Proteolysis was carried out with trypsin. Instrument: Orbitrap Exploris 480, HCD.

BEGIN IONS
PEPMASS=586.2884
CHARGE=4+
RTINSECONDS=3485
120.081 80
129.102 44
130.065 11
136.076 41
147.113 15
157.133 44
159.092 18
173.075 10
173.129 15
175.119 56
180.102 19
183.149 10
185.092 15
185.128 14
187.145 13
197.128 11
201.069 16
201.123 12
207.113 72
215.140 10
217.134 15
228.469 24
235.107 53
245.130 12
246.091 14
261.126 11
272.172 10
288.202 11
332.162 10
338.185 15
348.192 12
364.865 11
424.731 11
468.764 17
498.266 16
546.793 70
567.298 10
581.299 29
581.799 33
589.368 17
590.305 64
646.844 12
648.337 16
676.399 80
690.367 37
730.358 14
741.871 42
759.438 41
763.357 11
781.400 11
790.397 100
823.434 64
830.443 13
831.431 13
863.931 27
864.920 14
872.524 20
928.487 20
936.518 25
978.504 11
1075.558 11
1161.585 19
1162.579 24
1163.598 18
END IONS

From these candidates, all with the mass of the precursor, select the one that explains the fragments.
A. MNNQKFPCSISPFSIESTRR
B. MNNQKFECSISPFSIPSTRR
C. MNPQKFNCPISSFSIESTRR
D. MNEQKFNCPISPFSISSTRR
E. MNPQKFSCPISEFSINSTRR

A
Matched b and y ions: 14 for A, 5 for B, 7 for C, 2 for D and 2 for E.

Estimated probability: 0.99
Assignments:
120.081	immonium F
173.075	internal PC-CO
173.129	internal SI-CO
175.119	y1
185.092	internal SP
201.069	internal PC
201.123	internal SI
217.134	internal FP-CO
245.130	internal FP
246.091	b2
332.162	internal SPF
364.865	y9+++
424.731	y7++
498.266	y8++
546.793	y9++
581.299	y10-H2O++
581.799	y10-NH3++
590.305	y10++
646.844	y11++
648.337	y5
690.367	y12++
741.871	y13++
763.357	b6
781.400	y14-H2O++
790.397	y14++
830.443	y7-H2O
831.431	y7-NH3
863.931	y15++
978.504	y8-NH3
1075.558	y9-NH3
1162.579	y10-NH3
Likely also present: SFIM[Oxidation]SSTLIR [z=2] - b2 235.107, y2 288.202, b3 348.192, y5 589.368, y6 676.399, y7 823.434, y8 936.518